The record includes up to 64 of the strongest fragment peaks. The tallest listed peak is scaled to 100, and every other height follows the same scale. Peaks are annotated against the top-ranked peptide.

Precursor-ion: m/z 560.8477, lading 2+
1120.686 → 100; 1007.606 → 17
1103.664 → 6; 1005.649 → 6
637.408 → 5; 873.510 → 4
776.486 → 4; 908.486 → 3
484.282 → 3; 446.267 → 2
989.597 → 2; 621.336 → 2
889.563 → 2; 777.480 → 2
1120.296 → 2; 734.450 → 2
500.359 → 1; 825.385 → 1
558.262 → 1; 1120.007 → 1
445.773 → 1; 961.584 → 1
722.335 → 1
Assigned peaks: y4 500.359, y5 637.408, y8 1005.649, b4 484.282, b5 621.336, b6 734.450, b7++ 445.773, b8 989.597, y6-NH3 776.486, y7-NH3 889.563, b7-NH3 873.510, parent 1120.686, y6-NH3 isotope 777.480
Sequence: DVIRHIRVI (prob. 99%)
Calculated mass: 1119.6877 Da; Mass error: -6.1 ppm; Bonds covered: 6 of 8; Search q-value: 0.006; From protein: Isocitrate dehydrogenase [NAD] subunit gamma, mitochondrial (IDH3G, P51553); Species: Homo sapiens; Measured neutral mass: 1119.681 Da; Residues the ladder does not order: V2-R4

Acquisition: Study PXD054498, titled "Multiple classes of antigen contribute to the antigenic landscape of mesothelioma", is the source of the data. The sample originates from Homo sapiens. Experimental condition: material: pleural effusion cells; clinical group: epithelioid malignant pleural mesothelioma; extract: HLA class I peptides (W6/32 immunoprecipitation). No enzymatic digestion preceded the measurement of these peptides. The instrument in this experiment was Bruker Daltonics timsTOF series.